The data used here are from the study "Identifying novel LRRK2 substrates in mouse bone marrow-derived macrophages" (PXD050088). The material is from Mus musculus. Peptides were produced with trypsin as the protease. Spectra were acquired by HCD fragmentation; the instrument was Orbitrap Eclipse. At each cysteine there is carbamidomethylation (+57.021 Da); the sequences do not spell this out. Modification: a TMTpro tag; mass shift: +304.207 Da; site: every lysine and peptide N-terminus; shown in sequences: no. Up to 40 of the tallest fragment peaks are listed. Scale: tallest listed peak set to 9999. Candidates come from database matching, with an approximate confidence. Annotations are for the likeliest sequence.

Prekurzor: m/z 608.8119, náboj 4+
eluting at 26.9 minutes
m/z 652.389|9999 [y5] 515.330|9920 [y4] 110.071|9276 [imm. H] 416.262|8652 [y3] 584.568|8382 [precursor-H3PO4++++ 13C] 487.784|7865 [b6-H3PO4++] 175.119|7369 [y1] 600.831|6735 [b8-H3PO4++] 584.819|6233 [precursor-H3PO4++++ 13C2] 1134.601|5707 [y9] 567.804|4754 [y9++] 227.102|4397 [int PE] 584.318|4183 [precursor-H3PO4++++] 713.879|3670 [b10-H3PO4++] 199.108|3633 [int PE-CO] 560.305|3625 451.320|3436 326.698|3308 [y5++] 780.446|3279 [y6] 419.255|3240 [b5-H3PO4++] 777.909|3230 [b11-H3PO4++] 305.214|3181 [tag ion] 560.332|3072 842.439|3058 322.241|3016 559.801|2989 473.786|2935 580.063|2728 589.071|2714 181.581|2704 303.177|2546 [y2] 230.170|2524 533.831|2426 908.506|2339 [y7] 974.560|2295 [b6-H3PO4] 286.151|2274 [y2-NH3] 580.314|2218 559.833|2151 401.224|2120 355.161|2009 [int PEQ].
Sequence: GRHLS(ph)HPEPEQQHVIQR (99%)
PTMs: phosphorylation on S5
Matched intensity: 75%
Bonds covered: 8 of 16
Organism: Mus musculus
Measured neutral mass: 2431.218 Da